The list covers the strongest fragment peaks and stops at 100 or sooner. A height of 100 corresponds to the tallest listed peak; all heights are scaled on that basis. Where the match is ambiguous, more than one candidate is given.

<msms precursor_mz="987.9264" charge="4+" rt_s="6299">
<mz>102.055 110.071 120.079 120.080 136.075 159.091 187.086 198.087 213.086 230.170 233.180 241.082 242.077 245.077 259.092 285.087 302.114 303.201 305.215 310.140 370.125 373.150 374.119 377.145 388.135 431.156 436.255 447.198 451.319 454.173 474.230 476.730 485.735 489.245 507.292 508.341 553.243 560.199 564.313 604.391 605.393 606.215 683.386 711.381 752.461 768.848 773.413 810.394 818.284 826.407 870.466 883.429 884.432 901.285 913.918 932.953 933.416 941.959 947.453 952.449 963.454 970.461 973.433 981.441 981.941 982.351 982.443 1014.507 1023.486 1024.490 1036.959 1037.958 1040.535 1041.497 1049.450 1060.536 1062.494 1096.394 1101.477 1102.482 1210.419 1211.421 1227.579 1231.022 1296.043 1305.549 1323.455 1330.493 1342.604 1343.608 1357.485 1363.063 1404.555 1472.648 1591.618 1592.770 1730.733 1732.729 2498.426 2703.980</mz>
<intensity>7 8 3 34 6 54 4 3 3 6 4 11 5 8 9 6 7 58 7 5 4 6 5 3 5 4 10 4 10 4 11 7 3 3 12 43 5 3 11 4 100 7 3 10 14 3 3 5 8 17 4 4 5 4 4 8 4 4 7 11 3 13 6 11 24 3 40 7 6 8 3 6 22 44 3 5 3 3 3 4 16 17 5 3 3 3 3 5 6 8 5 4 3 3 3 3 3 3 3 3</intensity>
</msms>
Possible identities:
#1 [+304.2071]-MAGFDGSAWDEEEEEPPDHQYY[+79.9663]NDFPGK[+304.2071] | 0.85
#2 [+304.2071]-MAGFDGSAWDEEEEEPPDHQY[+79.9663]YNDFPGK[+304.2071] | 0.10
Formula: C160[13C]14H241N36[15N]4O61PS
Precursor error: -0.8 ppm
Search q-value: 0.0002
Protein match: SHC-transforming protein 1 (SHC1, P29353)
Protein positions: 329-356
Organism: Homo sapiens
Residues the ladder does not order: P16-Y21, Y22-D24
Peaks accounted for (best match): y(3)+ 605.393 | y(3)++ 303.201 | W immonium 159.091 | b(8)+ 1041.497 | y(2)+ 508.341 | y(13)++ 2nd isotope 982.443 | F immonium 120.080 | y(13)++ isotope 981.941 | b(5)+ 826.407 | y(4)+ 752.461 | b(7)+ 970.461 | b(2)+ 507.292 | EE-H2O internal 241.082 | b(3)+ 564.313 | b(7)-H2O+ 952.449 | y(13)++ 981.441 | b(1)+ 436.255 | b(4)+ 711.381 | y(1)+ 451.319 | EE internal 259.092 | DE internal 245.077 | b(8)-H2O+ isotope 1024.490 | H immonium 110.071 | b(10)+ isotope 1343.608 | WD internal 302.114 | E immonium 102.055 | tag ion 305.215 | Y immonium 136.075 | b(8)-H2O+ 1023.486 | b(10)+ 1342.604 | AWD internal 373.150 | PPD internal 310.140 | b(9)+ 1227.579 | EEE internal 388.135 | DEE internal 374.119 | EEE-H2O internal 370.125 | WDE internal 431.156 | PPDH internal 447.198 | b(6)+ 883.429 | b(21)++ 1363.063 | PD internal 213.086 | y(17)-NH3++ 1231.022 | y(15)-H2O++ 1101.477 | WDEE internal 560.199 | y(14)-H2O++ 1036.959 | NDF internal 377.145 | a(4)+ 683.386

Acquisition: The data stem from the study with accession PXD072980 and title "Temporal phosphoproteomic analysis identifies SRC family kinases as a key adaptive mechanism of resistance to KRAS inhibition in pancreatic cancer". Biological source: Homo sapiens. Enzyme used for proteolysis: trypsin. Spectra were acquired by HCD fragmentation; the instrument was Orbitrap Exploris 480.